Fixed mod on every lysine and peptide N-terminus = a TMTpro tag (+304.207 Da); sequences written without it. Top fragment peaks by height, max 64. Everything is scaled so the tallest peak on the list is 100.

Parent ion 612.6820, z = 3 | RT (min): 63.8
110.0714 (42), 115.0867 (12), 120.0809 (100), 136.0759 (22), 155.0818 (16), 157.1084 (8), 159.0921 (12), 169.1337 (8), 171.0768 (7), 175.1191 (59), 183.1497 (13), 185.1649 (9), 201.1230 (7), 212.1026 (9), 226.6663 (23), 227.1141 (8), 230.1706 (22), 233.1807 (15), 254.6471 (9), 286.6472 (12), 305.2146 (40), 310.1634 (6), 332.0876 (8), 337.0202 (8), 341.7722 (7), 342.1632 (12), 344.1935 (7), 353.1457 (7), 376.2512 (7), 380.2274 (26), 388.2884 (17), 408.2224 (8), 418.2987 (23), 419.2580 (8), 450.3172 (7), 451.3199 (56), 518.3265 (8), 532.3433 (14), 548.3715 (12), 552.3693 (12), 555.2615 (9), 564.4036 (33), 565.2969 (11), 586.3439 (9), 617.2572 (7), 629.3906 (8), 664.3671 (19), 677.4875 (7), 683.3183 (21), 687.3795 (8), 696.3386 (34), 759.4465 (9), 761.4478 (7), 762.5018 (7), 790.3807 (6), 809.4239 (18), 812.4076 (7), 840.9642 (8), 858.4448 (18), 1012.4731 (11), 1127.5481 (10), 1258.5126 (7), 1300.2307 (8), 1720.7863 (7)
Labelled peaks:
120.08  F immonium
451.32  y1
305.21  cleaved tag
564.40  y2
380.23  a1
683.32  b3
1012.47  b6
555.26  b2
408.22  b1
677.49  y3
Sequence: CM[Oxidation]QLTDFILK
Estimated confidence: 99%
Elemental formula: C70[13C]14H140N14[15N]4O22S2
Calculated monoisotopic mass: 1835.0182 Da
Precursor mass error: +3.2 ppm
Intensity explained: 31%
Protein match: Large ribosomal subunit protein eL14 (RPL14, P50914)
Organism: Homo sapiens
Neutral mass: 1835.024 Da
Order not shown by the fragments: L4-D6

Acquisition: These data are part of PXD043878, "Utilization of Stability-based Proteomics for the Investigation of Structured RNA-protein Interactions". Species: Homo sapiens. LNCaP nuclear lysates treated with RNA ligands; SPROX, TPP or triple helix pulldown; iFASP digestion, TMT 16-plex labelling, offline C18 cleanup; LC-MS/MS on Orbitrap Exploris 480. Experimental condition: strain: LNCaP; material: nuclear lysate. The proteins were cleaved with trypsin. Tandem mass spectra were obtained on Orbitrap Exploris 480 by means of HCD fragmentation.